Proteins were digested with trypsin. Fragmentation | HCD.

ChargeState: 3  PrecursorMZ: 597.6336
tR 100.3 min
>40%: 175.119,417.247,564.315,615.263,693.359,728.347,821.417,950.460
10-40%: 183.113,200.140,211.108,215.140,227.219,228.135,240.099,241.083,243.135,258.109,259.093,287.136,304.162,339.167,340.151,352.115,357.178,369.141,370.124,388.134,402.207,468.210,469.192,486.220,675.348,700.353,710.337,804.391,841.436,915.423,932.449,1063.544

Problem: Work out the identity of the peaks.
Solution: 175.119 (y1 +R); 304.162 (y2 +E); 417.247 (y3 +L); 564.315 (y4 +F); 693.359 (y5 +E); 821.417 (y6 +Q); 950.460 (y7 +E); 1063.544 (y8 +L); 228.135 (b2 +QV); 357.178 (b3 +E); 486.220 (b4 +E); 615.263 (b5 +E); 728.347 (b6 +L); 841.436 (b7 +L); 287.136 (y2-17); 675.348 (y5-18); 804.391 (y6-17); 402.207 (y6-18^2); 932.449 (y7-18); 211.108 (b2-17); 339.167 (b3-18); 340.151 (b3-17); 468.210 (b4-18); 469.192 (b4-17); 710.337 (b6-18); 200.140 (a2); 700.353 (a6); 215.140 (int(EL-28)); 240.099 (int(EQ-18)); 241.083 (int(EE-18)); 243.135 (int(EL)); 258.109 (int(EQ)); 259.093 (int(EE)); 370.124 (int(EEE-18)); 388.134 (int(EEE))

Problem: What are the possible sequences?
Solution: QVEEELLEQEFLER
How sure: firm, 99%

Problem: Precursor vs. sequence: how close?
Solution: Compared with the calculated m/z (597.6317), the error amounts to +3.1 ppm.

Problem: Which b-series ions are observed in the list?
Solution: b2, b3, b4, b5, b6 and b7.

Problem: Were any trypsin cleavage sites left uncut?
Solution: Missed cleavages: none.

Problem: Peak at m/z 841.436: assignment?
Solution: The identity of the m/z 841.436 peak is b7: the first 7 residues (QVEEELL), charge 1+.